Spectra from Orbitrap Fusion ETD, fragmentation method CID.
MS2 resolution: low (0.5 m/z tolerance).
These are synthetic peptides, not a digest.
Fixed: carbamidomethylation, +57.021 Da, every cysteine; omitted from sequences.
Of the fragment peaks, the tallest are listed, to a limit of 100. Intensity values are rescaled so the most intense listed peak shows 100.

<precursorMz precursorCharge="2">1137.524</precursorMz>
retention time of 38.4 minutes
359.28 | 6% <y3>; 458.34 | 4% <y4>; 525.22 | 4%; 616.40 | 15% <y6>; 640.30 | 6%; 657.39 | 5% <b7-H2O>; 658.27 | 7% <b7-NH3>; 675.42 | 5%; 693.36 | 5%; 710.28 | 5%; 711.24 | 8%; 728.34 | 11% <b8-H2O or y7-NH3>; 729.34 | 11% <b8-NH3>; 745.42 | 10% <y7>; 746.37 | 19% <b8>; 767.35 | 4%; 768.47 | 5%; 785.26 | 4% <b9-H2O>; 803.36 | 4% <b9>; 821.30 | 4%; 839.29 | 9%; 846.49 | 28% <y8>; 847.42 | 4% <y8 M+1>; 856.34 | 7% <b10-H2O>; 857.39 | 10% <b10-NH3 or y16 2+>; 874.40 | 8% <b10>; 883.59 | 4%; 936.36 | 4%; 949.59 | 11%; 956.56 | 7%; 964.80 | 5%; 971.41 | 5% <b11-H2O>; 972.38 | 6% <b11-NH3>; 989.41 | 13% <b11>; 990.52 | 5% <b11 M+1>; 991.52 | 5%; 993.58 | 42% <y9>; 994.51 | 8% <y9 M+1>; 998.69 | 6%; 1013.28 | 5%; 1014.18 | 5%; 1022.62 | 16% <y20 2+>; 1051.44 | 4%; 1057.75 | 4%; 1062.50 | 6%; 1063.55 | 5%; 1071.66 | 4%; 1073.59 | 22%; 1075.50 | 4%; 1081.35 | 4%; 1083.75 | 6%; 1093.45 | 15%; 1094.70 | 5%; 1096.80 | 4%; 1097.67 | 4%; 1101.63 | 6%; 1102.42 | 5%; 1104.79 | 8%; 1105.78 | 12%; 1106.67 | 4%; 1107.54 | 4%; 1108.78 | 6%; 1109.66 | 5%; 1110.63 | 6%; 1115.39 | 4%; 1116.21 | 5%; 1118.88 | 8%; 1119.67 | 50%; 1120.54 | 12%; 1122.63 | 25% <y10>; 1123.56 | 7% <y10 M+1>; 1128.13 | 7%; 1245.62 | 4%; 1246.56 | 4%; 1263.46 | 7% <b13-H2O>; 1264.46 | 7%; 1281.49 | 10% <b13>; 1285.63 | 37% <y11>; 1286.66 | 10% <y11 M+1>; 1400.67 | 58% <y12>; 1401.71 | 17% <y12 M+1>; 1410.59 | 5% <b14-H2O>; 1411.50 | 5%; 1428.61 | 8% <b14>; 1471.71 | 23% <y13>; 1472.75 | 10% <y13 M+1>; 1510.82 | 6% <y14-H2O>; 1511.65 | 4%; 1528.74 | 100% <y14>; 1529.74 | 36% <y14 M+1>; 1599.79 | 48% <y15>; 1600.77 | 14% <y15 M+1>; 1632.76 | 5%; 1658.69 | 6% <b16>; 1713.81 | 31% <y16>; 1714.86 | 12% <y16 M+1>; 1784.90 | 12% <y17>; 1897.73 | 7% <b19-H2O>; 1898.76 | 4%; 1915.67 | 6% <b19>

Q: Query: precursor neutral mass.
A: In daltons, 2273.033, from (m/z − 1.00728) × 2.

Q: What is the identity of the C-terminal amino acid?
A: Lysine, i.e. K.

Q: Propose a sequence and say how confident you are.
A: TEDGSANAGADYEFTEGTVVLK
Confidence: near certain, 99%
Alternatives: n/a

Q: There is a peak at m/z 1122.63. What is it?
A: The peak at m/z 1122.63 is y10: the last 10 residues (EFTEGTVVLK), charge 1+.

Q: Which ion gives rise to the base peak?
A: For m/z 1528.74, the assignment is y14: the last 14 residues (GADYEFTEGTVVLK), charge 1+.